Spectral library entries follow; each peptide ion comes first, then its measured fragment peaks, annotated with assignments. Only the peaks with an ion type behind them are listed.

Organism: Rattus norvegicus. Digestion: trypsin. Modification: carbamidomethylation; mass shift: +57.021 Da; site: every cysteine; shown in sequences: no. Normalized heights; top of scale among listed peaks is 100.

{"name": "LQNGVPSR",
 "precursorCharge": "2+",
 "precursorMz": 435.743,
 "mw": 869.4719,
 "mz": [70.066, 72.081, 86.097, 175.119, 225.123, 242.150, 271.140, 342.177, 359.204, 370.196, 515.293, 612.310, 629.336, 740.369, 757.395],
 "h": [10, 7, 100, 11, 13, 15, 4, 19, 40, 7, 18, 10, 86, 18, 4],
 "annotation": ["immonium P", "immonium V", "immonium L/I", "y1", "b2-NH3", "b2", "int(NGV)", "y3-NH3", "y3", "y7-H2O++", "y5", "y6-NH3", "y6", "y7-NH3", "y7"]}
Estimated confidence: secure, 99%

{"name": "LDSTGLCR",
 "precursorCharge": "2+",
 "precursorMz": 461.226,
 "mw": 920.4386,
 "mz": [86.097, 175.119, 201.123, 229.118, 505.254, 606.303, 693.334, 790.351, 808.361],
 "h": [100, 9, 19, 14, 25, 12, 40, 8, 21],
 "annotation": ["immonium L/I", "y1", "a2", "b2", "y4", "y5", "y6", "y7-H2O", "y7"]}
Estimated confidence: secure, 99%

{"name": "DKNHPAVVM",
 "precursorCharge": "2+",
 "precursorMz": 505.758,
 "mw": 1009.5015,
 "mz": [70.066, 72.081, 84.081, 104.053, 150.058, 169.097, 249.127, 332.163, 381.699, 495.230, 663.321, 734.398, 745.364, 762.387],
 "h": [26, 100, 16, 16, 50, 16, 21, 43, 18, 27, 16, 17, 12, 50],
 "annotation": ["immonium P", "immonium V", "immonium K-NH3", "immonium M", "y1", "int(PA)", "y2", "b6++", "b7++", "b4", "b6", "a7", "b7-NH3", "b7"]}
Estimated confidence: secure, 98%